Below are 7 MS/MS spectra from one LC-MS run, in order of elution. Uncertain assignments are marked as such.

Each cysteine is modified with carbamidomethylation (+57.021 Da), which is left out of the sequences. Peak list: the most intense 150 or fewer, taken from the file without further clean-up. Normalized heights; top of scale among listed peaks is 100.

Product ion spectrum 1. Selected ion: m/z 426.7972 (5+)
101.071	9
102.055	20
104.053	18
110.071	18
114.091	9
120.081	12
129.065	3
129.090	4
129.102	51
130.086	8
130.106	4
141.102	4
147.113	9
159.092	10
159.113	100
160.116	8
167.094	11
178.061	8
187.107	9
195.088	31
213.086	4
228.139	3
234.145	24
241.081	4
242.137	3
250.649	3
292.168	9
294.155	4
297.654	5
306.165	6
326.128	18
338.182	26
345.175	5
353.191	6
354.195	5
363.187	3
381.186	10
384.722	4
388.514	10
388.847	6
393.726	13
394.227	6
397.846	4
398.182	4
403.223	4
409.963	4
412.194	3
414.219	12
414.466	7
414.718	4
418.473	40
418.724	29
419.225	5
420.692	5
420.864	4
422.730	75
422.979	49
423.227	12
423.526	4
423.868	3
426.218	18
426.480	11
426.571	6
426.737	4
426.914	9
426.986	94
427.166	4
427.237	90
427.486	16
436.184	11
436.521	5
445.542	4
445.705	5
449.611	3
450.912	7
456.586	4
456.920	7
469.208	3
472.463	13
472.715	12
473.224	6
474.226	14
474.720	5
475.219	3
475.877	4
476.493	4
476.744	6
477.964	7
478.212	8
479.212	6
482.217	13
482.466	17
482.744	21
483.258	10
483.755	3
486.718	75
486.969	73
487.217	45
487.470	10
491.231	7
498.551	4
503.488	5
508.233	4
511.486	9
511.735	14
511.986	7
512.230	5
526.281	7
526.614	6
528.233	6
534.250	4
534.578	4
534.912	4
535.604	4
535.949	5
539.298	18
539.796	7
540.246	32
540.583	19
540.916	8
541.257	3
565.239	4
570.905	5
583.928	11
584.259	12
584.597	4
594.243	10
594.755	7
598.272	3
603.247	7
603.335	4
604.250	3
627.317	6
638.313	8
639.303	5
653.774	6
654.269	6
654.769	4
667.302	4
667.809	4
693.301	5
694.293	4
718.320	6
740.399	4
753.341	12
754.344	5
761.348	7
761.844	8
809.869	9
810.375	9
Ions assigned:
147.113 y1 +K
234.145 y2 +S
363.187 y3 +E
638.313 y5 +FQ
753.341 y6 +D
445.705 y7++ +H
603.247 y10++ +EEG
667.302 y11++ +K
761.348 y13++ +ST
809.869 y14++ +P
540.246 y14+++
583.928 y15+++ +M
187.107 b2 +SV
381.186 b4 +GH
512.230 b5 +M
129.102 y1-H2O
130.086 y1-NH3
345.175 y3-H2O
474.226 y4-NH3
594.243 y10-H2O++
159.113 a2
353.191 a4
294.155 int VGH
326.128 int GHM
101.071 imm. Q
102.055 imm. E
104.053 imm. M
110.071 imm. H
120.081 imm. F
130.106 y1-H2O iso1
160.116 a2 iso1
540.583 y14+++ iso1
540.916 y14+++ iso2
584.259 y15+++ iso1
584.597 y15+++ iso2
667.809 y11++ iso1
754.344 y6 iso1
761.844 y13++ iso1
810.375 y14++ iso1
First choice: SVGHMPSTKEEGHDFQESK
Match probability: 0.99

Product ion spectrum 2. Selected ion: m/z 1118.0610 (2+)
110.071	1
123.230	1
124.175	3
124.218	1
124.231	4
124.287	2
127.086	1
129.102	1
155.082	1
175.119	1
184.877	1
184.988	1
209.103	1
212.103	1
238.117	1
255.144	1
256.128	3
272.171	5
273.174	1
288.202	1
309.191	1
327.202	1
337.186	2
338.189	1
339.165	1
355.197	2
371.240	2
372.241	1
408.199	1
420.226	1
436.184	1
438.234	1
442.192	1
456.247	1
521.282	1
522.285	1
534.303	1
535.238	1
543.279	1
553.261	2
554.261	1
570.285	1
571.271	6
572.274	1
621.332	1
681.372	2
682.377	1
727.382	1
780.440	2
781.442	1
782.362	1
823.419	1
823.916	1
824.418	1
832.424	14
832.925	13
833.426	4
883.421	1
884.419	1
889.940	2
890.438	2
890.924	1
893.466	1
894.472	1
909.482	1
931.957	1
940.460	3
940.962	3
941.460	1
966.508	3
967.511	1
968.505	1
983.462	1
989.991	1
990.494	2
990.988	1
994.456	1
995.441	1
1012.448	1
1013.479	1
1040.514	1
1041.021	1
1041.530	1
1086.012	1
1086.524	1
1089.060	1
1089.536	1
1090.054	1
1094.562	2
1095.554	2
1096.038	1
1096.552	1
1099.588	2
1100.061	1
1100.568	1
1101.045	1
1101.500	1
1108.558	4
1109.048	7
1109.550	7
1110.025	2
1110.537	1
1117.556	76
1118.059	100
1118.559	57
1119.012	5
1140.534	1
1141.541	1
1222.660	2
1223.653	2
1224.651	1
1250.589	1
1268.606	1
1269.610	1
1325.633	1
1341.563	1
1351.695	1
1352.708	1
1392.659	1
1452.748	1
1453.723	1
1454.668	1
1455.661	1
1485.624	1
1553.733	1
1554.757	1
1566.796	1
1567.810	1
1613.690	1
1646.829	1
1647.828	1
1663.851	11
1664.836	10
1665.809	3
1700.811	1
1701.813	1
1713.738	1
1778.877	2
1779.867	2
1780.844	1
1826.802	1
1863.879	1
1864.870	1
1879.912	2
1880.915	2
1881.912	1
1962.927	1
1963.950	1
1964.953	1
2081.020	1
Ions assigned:
175.119 y1 +R
272.171 y2 +P
371.240 y3 +V
534.303 y4 +Y
681.372 y5 +F
780.440 y6 +V
909.482 y7 +E
966.508 y8 +G
1094.562 y9 +Q
1222.660 y10 +K
1351.695 y11 +E
1452.748 y12 +T
1566.796 y13 +N
1663.851 y14 +P
832.424 y14++
1778.877 y15 +D
889.940 y15++
1879.912 y16 +T
940.460 y16++
989.991 y17++ +V
1040.514 y18++ +T
1089.060 y19++ +P
155.082 b2 +GP
256.128 b3 +T
355.197 b4 +V
456.247 b5 +T
571.271 b6 +D
782.362 b8 +PN
883.421 b9 +T
1012.448 b10 +E
1140.534 b11 +K
1268.606 b12 +Q
1325.633 b13 +G
1454.668 b14 +E
1553.733 b15 +V
1700.811 b16 +F
1863.879 b17 +Y
1962.927 b18 +V
255.144 y2-NH3
1646.829 y14-NH3
823.419 y14-H2O++
823.916 y14-NH3++
931.957 y16-NH3++
238.117 b3-H2O
337.186 b4-H2O
438.234 b5-H2O
553.261 b6-H2O
994.456 b10-H2O
995.441 b10-NH3
1250.589 b12-H2O
127.086 a2
327.202 a4
543.279 a6
1108.558 precursor-H2O++
1109.048 precursor-NH3++
1117.556 precursor++
212.103 int PN
442.192 int PNTE
570.285 int PNTEK
273.174 y2 iso1
338.189 b4-H2O iso1
372.241 y3 iso1
554.261 b6-H2O iso1
572.274 b6 iso1
682.377 y5 iso1
781.442 y6 iso1
824.418 y14-NH3++ iso1
832.925 y14++ iso1
833.426 y14++ iso2
884.419 b9 iso1
890.438 y15++ iso1
940.962 y16++ iso1
941.460 y16++ iso2
967.511 y8 iso1
990.494 y17++ iso1
990.988 y17++ iso2
1041.021 y18++ iso1
1041.530 y18++ iso2
1109.550 precursor-NH3++ iso1
1118.059 precursor++ iso1
1118.559 precursor++ iso2
1141.541 b11 iso1
1223.653 y10 iso1
1224.651 y10 iso2
1269.610 b12 iso1
1352.708 y11 iso1
1455.661 b14 iso1
1567.810 y13 iso1
1647.828 y14-NH3 iso1
1701.813 b16 iso1
1779.867 y15 iso1
1864.870 b17 iso1
1880.915 y16 iso1
1881.912 y16 iso2
First choice: GPTVTDPNTEKQGEVFYVPR with an M+1 precursor
Match probability: 0.99

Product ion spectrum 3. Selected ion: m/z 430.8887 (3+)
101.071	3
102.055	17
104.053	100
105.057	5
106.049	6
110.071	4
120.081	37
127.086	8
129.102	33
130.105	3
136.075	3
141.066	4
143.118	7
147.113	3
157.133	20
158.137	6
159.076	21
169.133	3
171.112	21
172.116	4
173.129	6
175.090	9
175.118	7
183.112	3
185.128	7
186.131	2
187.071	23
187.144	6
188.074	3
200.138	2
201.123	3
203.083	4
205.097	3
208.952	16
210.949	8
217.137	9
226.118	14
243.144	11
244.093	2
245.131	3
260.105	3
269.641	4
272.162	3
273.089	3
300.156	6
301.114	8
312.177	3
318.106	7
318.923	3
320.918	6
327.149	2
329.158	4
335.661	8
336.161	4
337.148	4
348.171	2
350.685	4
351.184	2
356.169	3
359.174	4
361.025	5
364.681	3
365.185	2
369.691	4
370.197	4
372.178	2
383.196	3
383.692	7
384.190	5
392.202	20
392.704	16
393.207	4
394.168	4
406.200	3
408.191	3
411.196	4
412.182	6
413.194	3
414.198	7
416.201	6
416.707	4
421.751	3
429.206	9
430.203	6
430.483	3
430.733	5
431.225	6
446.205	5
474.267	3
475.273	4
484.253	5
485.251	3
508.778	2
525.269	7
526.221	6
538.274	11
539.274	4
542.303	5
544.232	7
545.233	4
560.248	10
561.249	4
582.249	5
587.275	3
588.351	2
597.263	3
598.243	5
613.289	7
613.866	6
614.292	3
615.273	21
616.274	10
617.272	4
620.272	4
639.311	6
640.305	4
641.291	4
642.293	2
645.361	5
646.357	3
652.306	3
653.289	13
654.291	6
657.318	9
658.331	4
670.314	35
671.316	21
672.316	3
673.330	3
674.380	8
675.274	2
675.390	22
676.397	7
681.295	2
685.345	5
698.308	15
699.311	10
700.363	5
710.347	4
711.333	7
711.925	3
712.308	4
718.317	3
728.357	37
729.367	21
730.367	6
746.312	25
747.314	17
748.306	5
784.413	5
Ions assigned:
175.118 y1 +R
312.177 y2 +H
538.274 y4 +PE
269.641 y4++
685.345 y5 +F
784.413 y6 +V
205.097 b2 +FG
102.055 imm. E
104.053 imm. M
110.071 imm. H
120.081 imm. F
105.057 imm. M iso1
539.274 y4 iso1
First choice: FGAMVVFPEHR with an M+1 precursor
Match probability: 0.25

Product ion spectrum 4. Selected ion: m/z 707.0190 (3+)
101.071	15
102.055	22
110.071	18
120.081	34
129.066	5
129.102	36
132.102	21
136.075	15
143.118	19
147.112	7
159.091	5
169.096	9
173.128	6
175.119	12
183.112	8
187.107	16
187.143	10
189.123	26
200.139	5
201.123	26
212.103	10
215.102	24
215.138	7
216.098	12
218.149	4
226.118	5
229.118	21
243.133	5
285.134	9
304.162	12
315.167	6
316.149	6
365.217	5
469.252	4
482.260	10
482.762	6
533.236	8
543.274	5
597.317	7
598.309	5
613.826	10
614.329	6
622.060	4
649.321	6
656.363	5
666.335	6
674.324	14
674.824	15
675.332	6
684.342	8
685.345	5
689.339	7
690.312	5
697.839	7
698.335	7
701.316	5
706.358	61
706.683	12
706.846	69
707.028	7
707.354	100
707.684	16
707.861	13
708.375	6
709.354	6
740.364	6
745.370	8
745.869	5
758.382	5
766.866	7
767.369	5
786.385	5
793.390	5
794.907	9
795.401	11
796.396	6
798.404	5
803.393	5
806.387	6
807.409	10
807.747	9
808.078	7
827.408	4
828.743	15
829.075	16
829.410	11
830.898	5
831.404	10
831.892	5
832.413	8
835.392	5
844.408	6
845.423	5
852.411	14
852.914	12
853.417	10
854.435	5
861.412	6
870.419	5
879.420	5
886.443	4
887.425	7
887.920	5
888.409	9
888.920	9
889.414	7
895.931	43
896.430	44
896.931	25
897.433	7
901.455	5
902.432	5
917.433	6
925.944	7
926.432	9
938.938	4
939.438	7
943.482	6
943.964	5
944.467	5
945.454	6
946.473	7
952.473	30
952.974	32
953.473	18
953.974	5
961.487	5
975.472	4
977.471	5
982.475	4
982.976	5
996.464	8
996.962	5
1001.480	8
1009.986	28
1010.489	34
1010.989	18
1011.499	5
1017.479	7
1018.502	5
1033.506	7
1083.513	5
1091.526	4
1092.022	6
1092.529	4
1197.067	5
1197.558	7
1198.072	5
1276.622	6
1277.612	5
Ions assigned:
147.112 y1 +K
218.149 y2 +A
365.217 y3 +F
183.112 y3++
1033.506 y8
1276.622 y10 +DK
745.370 y12++ +NV
794.907 y13++ +V
852.411 y14++ +D
895.931 y15++ +S
952.473 y16++ +I
1009.986 y17++ +D
215.102 b2 +VD
543.274 b10++
674.324 b12++ +FD
129.102 y1-H2O
200.139 y2-H2O
201.123 y2-NH3
786.385 y13-NH3++
887.425 y15-NH3++
943.964 y16-NH3++
1001.480 y17-NH3++
939.438 b9-H2O
977.471 b17-H2O++
187.107 a2
706.683 precursor+++
316.149 int DIS
120.081 imm. F
136.075 imm. Y
674.824 b12++ iso1
675.332 b12++ iso2
745.869 y12++ iso1
852.914 y14++ iso1
853.417 y14++ iso2
887.920 y15-NH3++ iso1
896.430 y15++ iso1
896.931 y15++ iso2
897.433 y15++ iso3
944.467 y16-NH3++ iso1
952.974 y16++ iso1
953.473 y16++ iso2
953.974 y16++ iso3
1010.489 y17++ iso1
1010.989 y17++ iso2
1011.499 y17++ iso3
First choice: VDISDVNVDKFDDKYFAK with an M+1 precursor
Match probability: 0.99

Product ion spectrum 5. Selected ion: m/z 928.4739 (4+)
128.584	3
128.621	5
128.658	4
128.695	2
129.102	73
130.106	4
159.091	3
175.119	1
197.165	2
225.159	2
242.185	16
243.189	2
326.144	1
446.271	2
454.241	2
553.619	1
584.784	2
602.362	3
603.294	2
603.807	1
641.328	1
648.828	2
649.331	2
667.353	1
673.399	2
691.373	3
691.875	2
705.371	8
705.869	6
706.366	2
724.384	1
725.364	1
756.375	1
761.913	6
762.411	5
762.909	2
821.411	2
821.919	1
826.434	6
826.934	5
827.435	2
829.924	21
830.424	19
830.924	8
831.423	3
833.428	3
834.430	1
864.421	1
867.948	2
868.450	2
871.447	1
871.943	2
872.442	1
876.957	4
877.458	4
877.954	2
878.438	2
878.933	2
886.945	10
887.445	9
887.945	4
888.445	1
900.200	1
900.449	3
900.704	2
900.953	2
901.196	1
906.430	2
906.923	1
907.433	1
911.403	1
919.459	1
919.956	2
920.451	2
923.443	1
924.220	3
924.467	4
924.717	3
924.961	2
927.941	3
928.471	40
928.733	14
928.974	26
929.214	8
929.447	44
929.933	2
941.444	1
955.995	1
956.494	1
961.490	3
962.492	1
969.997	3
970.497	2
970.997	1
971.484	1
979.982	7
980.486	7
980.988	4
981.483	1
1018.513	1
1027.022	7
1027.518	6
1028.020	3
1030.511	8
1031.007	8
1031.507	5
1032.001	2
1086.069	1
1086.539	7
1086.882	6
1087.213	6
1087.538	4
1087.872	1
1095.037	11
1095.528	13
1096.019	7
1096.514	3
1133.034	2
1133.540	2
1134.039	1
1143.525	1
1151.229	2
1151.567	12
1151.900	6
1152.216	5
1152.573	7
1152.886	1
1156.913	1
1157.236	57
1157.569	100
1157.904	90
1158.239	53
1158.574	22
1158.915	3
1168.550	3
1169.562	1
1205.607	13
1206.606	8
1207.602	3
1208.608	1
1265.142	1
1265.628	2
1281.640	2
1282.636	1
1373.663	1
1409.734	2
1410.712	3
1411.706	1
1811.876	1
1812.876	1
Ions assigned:
175.119 y1 +R
446.271 y4 +ALS
602.362 y6 +GV
673.399 y7 +A
833.428 y8 +C
961.490 y9 +Q
1205.607 y11 +PF
667.353 y12++ +K
724.384 y13++ +N
829.924 y15++ +PN
553.619 y15+++
886.945 y16++ +N
979.982 y17++ +W
1030.511 y18++ +T
1095.037 y19++ +E
1151.567 y20++ +I
1265.142 y23++ +GGL
1086.539 y29+++
1157.236 y31+++ +PD
900.200 y32++++ +K
242.185 b2 +LK
648.828 b12++
1409.734 b13 +L
705.371 b13++
761.913 b14++ +I
826.434 b15++ +E
876.957 b16++ +T
969.997 b17++ +W
1027.022 b18++ +N
821.411 y15-NH3++
878.438 y16-NH3++
225.159 b2-NH3
867.948 b16-H2O++
1018.513 b18-NH3++
924.220 precursor-NH3++++
928.471 precursor++++
326.144 int NPN
454.241 int PNNK
159.091 imm. W
243.189 b2 iso1
649.331 b12++ iso1
705.869 b13++ iso1
706.366 b13++ iso2
762.411 b14++ iso1
762.909 b14++ iso2
821.919 y15-NH3++ iso1
826.934 b15++ iso1
827.435 b15++ iso2
830.424 y15++ iso1
830.924 y15++ iso2
831.423 y15++ iso3
834.430 y8 iso1
868.450 b16-H2O++ iso1
877.458 b16++ iso1
877.954 b16++ iso2
878.933 y16-NH3++ iso1
887.445 y16++ iso1
887.945 y16++ iso2
888.445 y16++ iso3
900.449 y32++++ iso1
900.704 y32++++ iso2
900.953 y32++++ iso3
924.467 precursor-NH3++++ iso1
924.717 precursor-NH3++++ iso2
924.961 precursor-NH3++++ iso3
962.492 y9 iso1
970.497 b17++ iso1
970.997 b17++ iso2
980.486 y17++ iso1
980.988 y17++ iso2
981.483 y17++ iso3
1027.518 b18++ iso1
1028.020 b18++ iso2
1031.007 y18++ iso1
1031.507 y18++ iso2
1032.001 y18++ iso3
1086.882 y29+++ iso1
1087.213 y29+++ iso2
1087.538 y29+++ iso3
1157.569 y31+++ iso1
1157.904 y31+++ iso2
1158.239 y31+++ iso3
1206.606 y11 iso1
1207.602 y11 iso2
1208.608 y11 iso3
First choice: LKPDNRIESEGGLIETWNPNNKPFQCAGVALSR
Match probability: 0.99

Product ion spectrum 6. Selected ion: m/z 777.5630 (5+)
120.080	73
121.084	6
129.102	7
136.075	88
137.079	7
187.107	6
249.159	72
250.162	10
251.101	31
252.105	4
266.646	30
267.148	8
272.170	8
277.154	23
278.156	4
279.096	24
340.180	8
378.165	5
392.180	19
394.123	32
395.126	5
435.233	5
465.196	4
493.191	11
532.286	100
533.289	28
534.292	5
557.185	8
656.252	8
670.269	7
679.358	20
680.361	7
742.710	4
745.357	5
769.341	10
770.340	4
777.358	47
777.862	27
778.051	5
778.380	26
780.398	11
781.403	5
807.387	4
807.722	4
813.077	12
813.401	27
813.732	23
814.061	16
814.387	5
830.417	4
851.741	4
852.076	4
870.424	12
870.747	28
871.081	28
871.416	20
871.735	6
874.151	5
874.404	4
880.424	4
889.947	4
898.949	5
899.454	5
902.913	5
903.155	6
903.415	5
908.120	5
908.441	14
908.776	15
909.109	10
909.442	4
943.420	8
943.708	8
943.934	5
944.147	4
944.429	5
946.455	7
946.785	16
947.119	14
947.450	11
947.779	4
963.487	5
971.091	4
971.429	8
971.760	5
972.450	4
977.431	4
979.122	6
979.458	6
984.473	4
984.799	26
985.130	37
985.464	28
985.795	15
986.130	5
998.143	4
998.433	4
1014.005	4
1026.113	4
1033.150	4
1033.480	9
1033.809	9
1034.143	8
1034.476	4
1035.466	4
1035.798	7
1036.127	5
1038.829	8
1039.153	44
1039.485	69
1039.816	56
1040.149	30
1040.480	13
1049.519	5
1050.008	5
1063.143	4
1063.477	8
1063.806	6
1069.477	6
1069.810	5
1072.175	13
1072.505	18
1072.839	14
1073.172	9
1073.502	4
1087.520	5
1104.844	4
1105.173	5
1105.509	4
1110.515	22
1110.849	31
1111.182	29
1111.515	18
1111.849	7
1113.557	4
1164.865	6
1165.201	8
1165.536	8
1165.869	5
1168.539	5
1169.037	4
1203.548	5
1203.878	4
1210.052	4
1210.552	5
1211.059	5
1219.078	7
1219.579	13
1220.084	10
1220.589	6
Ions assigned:
272.170 y2 +PR
435.233 y3 +Y
532.286 y4 +P
266.646 y4++
679.358 y5 +F
340.180 y5++
780.398 y6 +T
1113.557 y20++
1219.579 y22++ +PD
813.401 y22+++
870.747 y24+++ +GD
908.441 y25+++ +L
946.785 y26+++ +D
984.799 y27+++ +N
1039.153 y28+++ +Y
1072.175 y29+++ +V
1110.515 y30+++ +D
1164.865 y31+++ +Y
277.154 b2 +IY
392.180 b3 +D
670.269 b5 +YD
769.341 b6 +V
1035.466 b28+++
889.947 y16-H2O++
249.159 a2
251.101 int YD-CO
279.096 int YD
378.165 int YDV
394.123 int DYD
493.191 int DYDV
557.185 int YDYD
120.080 imm. F
136.075 imm. Y
121.084 imm. F iso1
137.079 imm. Y iso1
250.162 a2 iso1
252.105 int YD-CO iso1
267.148 y4++ iso1
278.156 b2 iso1
395.126 int DYD iso1
533.289 y4 iso1
534.292 y4 iso2
680.361 y5 iso1
770.340 b6 iso1
781.403 y6 iso1
813.732 y22+++ iso1
814.061 y22+++ iso2
871.081 y24+++ iso1
871.416 y24+++ iso2
908.776 y25+++ iso1
909.109 y25+++ iso2
909.442 y25+++ iso3
947.119 y26+++ iso1
947.450 y26+++ iso2
947.779 y26+++ iso3
985.130 y27+++ iso1
985.464 y27+++ iso2
985.795 y27+++ iso3
1035.798 b28+++ iso1
1036.127 b28+++ iso2
1039.485 y28+++ iso1
1039.816 y28+++ iso2
1040.149 y28+++ iso3
1072.505 y29+++ iso1
1072.839 y29+++ iso2
1073.172 y29+++ iso3
1110.849 y30+++ iso1
1111.182 y30+++ iso2
1111.515 y30+++ iso3
1165.201 y31+++ iso1
1165.536 y31+++ iso2
1165.869 y31+++ iso3
1220.084 y22++ iso1
1220.589 y22++ iso2
First choice: IYDYDVYNDLGDPDKGEN[Deamidated]HARPVLGGNDTFPYPR
Match probability: 0.90

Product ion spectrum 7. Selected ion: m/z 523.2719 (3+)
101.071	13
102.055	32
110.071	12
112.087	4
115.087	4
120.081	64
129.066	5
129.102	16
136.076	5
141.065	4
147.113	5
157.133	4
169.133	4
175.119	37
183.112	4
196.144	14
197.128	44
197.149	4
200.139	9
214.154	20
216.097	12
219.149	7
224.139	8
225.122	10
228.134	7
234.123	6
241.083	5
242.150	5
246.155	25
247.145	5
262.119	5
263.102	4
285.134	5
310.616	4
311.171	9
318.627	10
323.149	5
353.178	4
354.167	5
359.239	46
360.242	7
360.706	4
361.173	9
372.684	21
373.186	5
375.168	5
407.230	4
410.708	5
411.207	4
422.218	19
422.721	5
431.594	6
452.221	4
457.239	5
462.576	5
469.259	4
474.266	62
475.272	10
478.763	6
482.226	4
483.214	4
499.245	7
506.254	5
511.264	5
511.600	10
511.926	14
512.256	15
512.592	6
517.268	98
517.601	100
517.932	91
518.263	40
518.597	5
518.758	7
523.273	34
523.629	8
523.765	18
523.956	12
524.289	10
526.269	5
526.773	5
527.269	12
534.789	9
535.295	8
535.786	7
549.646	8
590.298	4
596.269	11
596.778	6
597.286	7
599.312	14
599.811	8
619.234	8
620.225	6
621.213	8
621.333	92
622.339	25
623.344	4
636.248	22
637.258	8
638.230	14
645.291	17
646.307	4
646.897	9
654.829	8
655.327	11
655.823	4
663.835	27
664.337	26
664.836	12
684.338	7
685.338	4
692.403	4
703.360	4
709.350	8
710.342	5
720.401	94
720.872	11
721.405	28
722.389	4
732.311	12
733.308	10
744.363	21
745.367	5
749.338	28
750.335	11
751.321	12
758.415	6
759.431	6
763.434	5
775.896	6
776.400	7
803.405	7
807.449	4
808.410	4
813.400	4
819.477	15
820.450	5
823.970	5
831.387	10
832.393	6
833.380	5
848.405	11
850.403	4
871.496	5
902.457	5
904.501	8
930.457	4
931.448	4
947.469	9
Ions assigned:
175.119 y1 +R
246.155 y2 +A
359.239 y3 +L
474.266 y4 +D
621.333 y5 +F
311.171 y5++
720.401 y6 +V
360.706 y6++
819.477 y7 +V
599.312 y10++ +E[Cation:Na]NL
663.835 y11++ +E
242.150 b2 +QL
749.338 b6
848.405 b7 +V
947.469 b8 +V
457.239 y4-NH3
654.829 y11-H2O++
655.327 y11-NH3++
224.139 b2-H2O
225.122 b2-NH3
353.178 b3-H2O
354.167 b3-NH3
619.234 b5-NH3
732.311 b6-NH3
831.387 b7-NH3
930.457 b8-NH3
101.071 a1
214.154 a2
517.268 precursor-H2O+++
523.273 precursor+++
200.139 int NL-CO
219.149 int VF-CO
228.134 int NL
247.145 int VF
263.102 int FD
102.055 imm. E
112.087 imm. R-NH3
120.081 imm. F
360.242 y3 iso1
475.272 y4 iso1
517.601 precursor-H2O+++ iso1
517.932 precursor-H2O+++ iso2
518.263 precursor-H2O+++ iso3
599.811 y10++ iso1
622.339 y5 iso1
623.344 y5 iso2
655.823 y11-NH3++ iso1
664.337 y11++ iso1
664.836 y11++ iso2
721.405 y6 iso1
733.308 b6-NH3 iso1
750.335 b6 iso1
832.393 b7-NH3 iso1
First choice: QLEENLVVFDLAR plus a sodium ion in place of a proton (+21.982 Da), site not determined
Match probability: 0.90

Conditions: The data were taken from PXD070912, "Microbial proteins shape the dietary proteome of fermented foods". Bead-beating lysis in 5% SDS, S-Trap digestion with trypsin, 1 µg peptides on 75 cm PepMap C18 nanoLC, 140 min gradient, Orbitrap Exploris 480 DDA top-15. Sample details: material: tempeh; extract: SDS lysate, S-Trap tryptic peptides. The protease used was trypsin. Data were collected with HCD fragmentation on Orbitrap Exploris 480.